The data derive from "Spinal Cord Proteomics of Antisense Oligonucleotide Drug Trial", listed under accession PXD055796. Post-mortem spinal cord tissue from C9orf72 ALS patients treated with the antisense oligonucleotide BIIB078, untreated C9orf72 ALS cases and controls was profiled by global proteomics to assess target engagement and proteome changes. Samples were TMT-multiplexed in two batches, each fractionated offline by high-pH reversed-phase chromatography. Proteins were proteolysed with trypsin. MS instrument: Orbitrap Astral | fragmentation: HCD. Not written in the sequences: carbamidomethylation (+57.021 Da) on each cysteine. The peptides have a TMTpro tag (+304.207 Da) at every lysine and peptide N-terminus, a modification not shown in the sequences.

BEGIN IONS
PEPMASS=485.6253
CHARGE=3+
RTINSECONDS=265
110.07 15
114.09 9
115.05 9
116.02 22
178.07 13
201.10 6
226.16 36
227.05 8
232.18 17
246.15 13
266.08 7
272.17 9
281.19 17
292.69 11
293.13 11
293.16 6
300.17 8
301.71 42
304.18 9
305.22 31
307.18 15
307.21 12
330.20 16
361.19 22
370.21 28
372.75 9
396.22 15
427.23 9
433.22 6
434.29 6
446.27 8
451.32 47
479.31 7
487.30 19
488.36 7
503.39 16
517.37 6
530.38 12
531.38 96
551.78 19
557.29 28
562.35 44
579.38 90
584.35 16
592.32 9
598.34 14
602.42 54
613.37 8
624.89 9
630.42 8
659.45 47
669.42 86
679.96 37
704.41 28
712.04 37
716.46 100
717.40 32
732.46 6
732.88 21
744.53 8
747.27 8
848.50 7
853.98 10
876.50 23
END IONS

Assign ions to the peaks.
451.32,y(1) +K
226.16,y(1)^2
579.38,y(2) +Q
370.21,y(3)^2 +C
427.23,y(5)^2 +GG
531.38,b(2) +LL
602.42,b(3) +A
659.45,b(4) +G
716.46,b(5) +G
876.50,b(6) +C
434.29,y(1)-NH3
562.35,y(2)-NH3
503.39,a(2)
848.50,a(6)
115.05,internal GG
305.22,whole tag

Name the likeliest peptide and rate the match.
LLAGGCQK
Confidence: 0.98

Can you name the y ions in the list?
y1, y2, y3 and y5.

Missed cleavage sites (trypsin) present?
There are none.

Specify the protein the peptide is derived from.
von Willebrand factor (VWF, P04275), residues 60 to 67.

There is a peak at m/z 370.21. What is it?
The peak at m/z 370.21 is y(3)^2: the last 3 residues (CQK), charge 2+.